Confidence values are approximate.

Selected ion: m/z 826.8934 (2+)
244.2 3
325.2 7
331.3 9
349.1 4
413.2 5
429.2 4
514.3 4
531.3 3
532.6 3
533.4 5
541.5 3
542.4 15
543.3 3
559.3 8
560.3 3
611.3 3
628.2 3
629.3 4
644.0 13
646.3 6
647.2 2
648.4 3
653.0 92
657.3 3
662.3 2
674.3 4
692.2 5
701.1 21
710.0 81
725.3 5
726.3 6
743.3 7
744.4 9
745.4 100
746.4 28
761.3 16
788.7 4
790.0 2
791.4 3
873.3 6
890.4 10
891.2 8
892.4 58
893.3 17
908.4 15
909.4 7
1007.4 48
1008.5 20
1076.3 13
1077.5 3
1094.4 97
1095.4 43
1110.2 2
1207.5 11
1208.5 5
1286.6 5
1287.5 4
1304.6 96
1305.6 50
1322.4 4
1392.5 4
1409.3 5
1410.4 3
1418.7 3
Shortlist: {"SFNPISDFPDTTSPK": "confident"}
Mods: none; Molecular formula: C74H109N17O26; Theoretical neutral mass: 1651.7730 Da; Precursor mass error: -0.4 ppm; Share of listed intensity explained: 90%; Bonds covered: 11 of 14; Protein match: Kininogen-1 (KNG1, P01042); Position in protein: 599-613; Neutral mass: 1651.772 Da; Residues whose order the peaks leave open: S1-F2, P14-K15
Assigned peaks: 745.4 y7 | 1094.4 y10 | 1304.6 y12 | 653.0 y12²⁺ | 710.0 y13²⁺ | 892.4 y8 | 1305.6 y12 isotope | 1007.4 y9 | 1095.4 y10 isotope | 746.4 y7 isotope | 701.1 y13-H2O²⁺ | 1008.5 y9 isotope | 893.3 y8 isotope | 761.3 b7 | 908.4 b8 | 542.4 b5-NH3 | 644.0 y12-H2O²⁺ | 1207.5 y11 | 890.4 b8-H2O | 744.4 b7-NH3 | 331.3 y3 | 559.3 b5 | 743.3 b7-H2O | 909.4 b8 isotope | 646.3 b6 | 533.4 y5 | 1286.6 y12-H2O | 1208.5 y11 isotope | 629.3 b6-NH3 | 349.1 b3 | 429.2 b4-NH3 | 1392.5 b13-NH3 | 1322.4 b12 | 648.4 y6 | 560.3 b5 isotope | 531.3 a5 | 1418.7 y13 | 543.3 b5-NH3 isotope | 628.2 b6-H2O | 244.2 y2 | 647.2 b6 isotope

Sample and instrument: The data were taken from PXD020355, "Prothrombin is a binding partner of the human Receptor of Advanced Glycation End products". Taxon: Homo sapiens. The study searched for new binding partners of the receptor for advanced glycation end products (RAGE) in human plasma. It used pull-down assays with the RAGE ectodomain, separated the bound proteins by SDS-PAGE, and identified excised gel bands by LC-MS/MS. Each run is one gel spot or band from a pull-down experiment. Conditions of this sample: material: plasma; extract: pull-down eluate, SDS-PAGE gel band, trypsin and chymotrypsin in-gel digest; fraction: gel spot 38. Proteolytic enzyme: chymotrypsin. These are CID spectra acquired on LTQ Orbitrap. The fragment scans are low resolution (about ±0.5 m/z).